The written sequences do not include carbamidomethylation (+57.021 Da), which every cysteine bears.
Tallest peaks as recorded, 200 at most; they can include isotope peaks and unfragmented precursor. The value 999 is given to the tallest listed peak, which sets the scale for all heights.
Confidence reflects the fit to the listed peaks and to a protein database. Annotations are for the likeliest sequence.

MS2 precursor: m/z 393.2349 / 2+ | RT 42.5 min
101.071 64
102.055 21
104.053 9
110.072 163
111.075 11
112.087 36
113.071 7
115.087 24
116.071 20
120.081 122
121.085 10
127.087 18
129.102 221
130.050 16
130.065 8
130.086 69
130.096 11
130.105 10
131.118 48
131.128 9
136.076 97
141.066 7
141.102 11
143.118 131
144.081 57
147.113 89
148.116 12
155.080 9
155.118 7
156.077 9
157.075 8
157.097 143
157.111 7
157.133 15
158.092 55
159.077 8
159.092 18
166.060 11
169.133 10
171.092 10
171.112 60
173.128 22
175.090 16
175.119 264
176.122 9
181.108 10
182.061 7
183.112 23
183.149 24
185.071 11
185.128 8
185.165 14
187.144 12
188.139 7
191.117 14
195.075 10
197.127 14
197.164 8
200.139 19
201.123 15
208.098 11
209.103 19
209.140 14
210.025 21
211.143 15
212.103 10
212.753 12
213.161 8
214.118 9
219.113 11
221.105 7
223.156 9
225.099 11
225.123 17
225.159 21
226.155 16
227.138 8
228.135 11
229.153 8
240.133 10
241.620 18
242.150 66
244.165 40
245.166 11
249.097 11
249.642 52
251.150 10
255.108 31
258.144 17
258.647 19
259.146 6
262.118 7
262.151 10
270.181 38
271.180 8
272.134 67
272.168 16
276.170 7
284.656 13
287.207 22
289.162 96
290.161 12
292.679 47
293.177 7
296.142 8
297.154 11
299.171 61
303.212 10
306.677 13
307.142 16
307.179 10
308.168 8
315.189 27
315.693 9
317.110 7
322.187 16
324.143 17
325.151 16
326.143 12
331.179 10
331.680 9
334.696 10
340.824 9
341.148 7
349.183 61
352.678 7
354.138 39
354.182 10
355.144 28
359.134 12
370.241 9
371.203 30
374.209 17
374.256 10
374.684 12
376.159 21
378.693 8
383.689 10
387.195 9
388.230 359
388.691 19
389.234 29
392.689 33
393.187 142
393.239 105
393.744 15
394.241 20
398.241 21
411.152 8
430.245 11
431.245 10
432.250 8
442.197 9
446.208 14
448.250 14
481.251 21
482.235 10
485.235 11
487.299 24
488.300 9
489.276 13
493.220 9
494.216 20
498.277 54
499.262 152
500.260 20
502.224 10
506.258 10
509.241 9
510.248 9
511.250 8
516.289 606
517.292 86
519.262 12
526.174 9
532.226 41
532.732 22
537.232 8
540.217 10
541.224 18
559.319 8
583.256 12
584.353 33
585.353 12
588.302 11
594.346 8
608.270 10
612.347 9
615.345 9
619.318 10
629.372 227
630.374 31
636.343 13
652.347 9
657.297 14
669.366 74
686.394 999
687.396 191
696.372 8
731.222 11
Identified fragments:
686.394 y_6
516.289 y_4
388.230 y_3
175.119 y_1
629.372 y_5
129.102 a_2
687.396 y_6 13C
499.262 y_4-NH3
157.097 b_2
143.118 internal GL-CO
289.162 y_2
517.292 y_4 13C
669.366 y_6-NH3
272.134 y_2-NH3
242.150 internal LQ
101.071 imm Q
299.171 internal GLQ
171.112 internal GL
158.092 y_1-NH3
498.277 y_4-H2O
270.181 b_3
112.087 imm R-NH3
630.374 y_5 13C
371.203 y_3-NH3
389.234 y_3 13C
315.189 y_5++
398.241 b_4
200.139 internal QV-CO
258.647 y_4++
306.677 y_5-NH3++
228.135 internal QV
307.179 y_5-NH3++ 13C
612.347 y_5-NH3
176.122 y_1 13C
214.118 internal VN
315.693 y_5++ 13C
259.146 y_4++ 13C
Peptide: VGLQVNR
Confidence: very high
Mods: none; Chemical formula: C33H60N12O10; Theoretical neutral mass: 784.4555 Da; Precursor mass error: -0.4 ppm; Matched intensity: 59%; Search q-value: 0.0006; Source protein: Mitochondrial 2-oxodicarboxylate carrier (Slc25a21, Q8BZ09); Protein's organism: Mus musculus; Residues whose order the peaks leave open: none

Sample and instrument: Species of origin: Mus musculus. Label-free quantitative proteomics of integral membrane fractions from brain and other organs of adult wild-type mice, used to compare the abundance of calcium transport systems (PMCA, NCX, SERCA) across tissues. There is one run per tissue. Experimental condition: genotype: wild type; material: kidney; extract: integral membrane fraction (carbonate-extracted); time: adult. For digestion, trypsin was used.